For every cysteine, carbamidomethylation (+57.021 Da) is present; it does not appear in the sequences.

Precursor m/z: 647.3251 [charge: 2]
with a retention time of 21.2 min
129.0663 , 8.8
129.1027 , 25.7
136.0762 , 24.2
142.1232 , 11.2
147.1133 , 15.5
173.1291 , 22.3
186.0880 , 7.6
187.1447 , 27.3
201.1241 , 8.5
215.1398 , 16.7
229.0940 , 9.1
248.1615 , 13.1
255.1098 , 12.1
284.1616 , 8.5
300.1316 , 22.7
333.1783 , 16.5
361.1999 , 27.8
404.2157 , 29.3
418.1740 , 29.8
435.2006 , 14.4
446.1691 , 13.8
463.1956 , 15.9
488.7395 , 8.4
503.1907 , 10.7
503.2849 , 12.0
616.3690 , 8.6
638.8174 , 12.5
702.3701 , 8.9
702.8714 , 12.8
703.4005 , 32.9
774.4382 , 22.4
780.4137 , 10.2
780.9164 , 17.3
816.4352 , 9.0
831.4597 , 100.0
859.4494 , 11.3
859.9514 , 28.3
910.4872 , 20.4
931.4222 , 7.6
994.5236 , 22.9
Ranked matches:
1) AGGNYGASLVAGEK (very high, 99%)
Mods: none
Formula: C55H88N16O20
Mass error: -0.3 ppm
Share of listed intensity explained: 62%
Cleavages seen: 11 of 13
Observed mass: 1292.636 Da
Order not shown by the fragments: A1-G2, G12-E13
Peak assignments: 129.07 b2; 129.10 y1-H2O; 136.08 imm Y; 147.11 y1; 173.13 int. SL-CO; 186.09 b3; 201.12 int. SL; 229.09 int. GGN; 300.13 b4; 333.18 y3; 404.22 y4; 435.20 a5; 446.17 b5-NH3; 463.20 b5; 503.19 b6-NH3; 503.28 y5; 616.37 y6; 638.82 p-NH3²⁺; 703.40 y7; 774.44 y8; 831.46 y9; 994.52 y10

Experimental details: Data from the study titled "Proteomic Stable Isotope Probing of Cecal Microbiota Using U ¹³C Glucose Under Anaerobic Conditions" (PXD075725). Proteomic stable isotope probing was used to identify active members of mouse cecal microbiota that assimilate carbon from glucose. Cecal microbiota were incubated anaerobically in deoxygenated M9 medium with 100% U-13C glucose, and proteins were analysed by metaproteomics to measure 13C incorporation. Protease used: trypsin. Data were collected with HCD fragmentation on Orbitrap Fusion Lumos.